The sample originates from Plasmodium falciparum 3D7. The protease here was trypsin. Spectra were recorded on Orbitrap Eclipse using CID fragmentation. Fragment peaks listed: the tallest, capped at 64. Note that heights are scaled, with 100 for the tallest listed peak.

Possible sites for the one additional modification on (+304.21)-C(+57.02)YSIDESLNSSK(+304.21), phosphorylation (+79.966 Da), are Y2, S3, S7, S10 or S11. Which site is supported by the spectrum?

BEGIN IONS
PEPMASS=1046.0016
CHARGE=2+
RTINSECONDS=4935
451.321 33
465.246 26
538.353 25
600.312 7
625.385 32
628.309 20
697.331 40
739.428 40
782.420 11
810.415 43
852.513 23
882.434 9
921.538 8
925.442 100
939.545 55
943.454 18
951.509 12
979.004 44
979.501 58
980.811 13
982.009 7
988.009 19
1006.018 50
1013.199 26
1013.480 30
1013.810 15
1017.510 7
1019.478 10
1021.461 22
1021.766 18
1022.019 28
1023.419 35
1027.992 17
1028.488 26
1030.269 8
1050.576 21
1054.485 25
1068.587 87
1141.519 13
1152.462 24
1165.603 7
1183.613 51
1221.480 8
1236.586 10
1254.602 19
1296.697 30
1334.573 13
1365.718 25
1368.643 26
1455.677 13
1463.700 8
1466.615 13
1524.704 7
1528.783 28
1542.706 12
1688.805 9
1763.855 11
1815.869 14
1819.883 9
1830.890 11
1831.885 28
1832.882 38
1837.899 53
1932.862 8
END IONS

The modification lies on S3, hence (+304.21)-C(+57.02)YS(+79.97)IDESLNSSK(+304.21). Looking at b2 at 628.309 and y10 at 1463.700, the match is with S3, not with Y2. The site that agrees with y6 at 939.545, y7 at 1068.587 and y8 at 1183.613 is S3 and not S7. y6 at 939.545, y7 at 1068.587 and y8 at 1183.613 can be explained by S3 but not by S10.

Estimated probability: 99%
Fragment matches: y1 451.321 | y2 538.353 | y3 625.385 | y4 739.428 | y5 852.513 | y6 939.545 | y7 1068.587 | y8 1183.613 | y9 1296.697 | y10 1463.700 | b1 465.246 | b2 628.309 | b5 1023.419 | b6 1152.462 | b9 1466.615 | y6-H2O 921.538 | y7-H2O 1050.576 | y8-H2O 1165.603 | y10-H3PO4 1365.718 | y11-H3PO4 1528.783 | b3-H3PO4 697.331 | b4-H3PO4 810.415 | b5-H3PO4 925.442 | b6-H3PO4 1054.485 | b7-H3PO4 1141.519 | b7-H2O 1221.480 | b8-H3PO4 1254.602 | b8-H2O 1334.573 | b9-H3PO4 1368.643 | b10-H3PO4 1455.677 | b11-H3PO4 1542.706 | a2 600.312